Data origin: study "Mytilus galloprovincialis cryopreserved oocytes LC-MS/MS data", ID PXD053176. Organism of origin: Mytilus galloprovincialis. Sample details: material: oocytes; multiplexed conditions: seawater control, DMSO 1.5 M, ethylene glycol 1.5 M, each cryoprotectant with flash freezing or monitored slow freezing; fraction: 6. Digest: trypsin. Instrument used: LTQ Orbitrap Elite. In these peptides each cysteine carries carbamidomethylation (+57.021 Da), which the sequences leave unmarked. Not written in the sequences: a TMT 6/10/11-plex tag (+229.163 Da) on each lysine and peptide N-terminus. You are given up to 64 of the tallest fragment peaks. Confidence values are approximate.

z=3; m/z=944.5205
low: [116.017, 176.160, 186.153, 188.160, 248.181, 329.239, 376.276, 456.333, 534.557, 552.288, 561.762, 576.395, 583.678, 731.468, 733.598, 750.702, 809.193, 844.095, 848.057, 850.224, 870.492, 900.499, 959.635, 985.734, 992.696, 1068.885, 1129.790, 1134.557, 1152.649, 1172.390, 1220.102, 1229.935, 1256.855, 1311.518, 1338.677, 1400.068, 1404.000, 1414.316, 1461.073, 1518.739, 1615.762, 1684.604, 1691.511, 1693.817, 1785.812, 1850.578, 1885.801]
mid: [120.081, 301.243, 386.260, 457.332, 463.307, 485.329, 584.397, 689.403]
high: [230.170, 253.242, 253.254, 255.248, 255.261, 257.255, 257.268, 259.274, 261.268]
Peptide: VGVVFNTEVEEGKDYMISK
Posterior probability: 0.99
Could also be: none in contention
Calculated mass: 2830.5395 Da; Mass error: +0.1 ppm; Explained intensity: 24%; Bonds covered: 9 of 18; Protein match: UDP-glucose:glycoprotein glucosyltransferase (MGAL_10B055210, A0A8B6CDP2); Location: 766-784; Measured neutral mass: 2830.540 Da
Interpreted peaks:
230.170	tag ion
485.329	b(3)
301.243	a(1)
457.332	a(3)
584.397	b(4)
386.260	b(2)
120.081	immonium F
463.307	y(2)
576.395	y(3)
870.492	y(5)
731.468	b(5)
329.239	b(1)
376.276	y(1)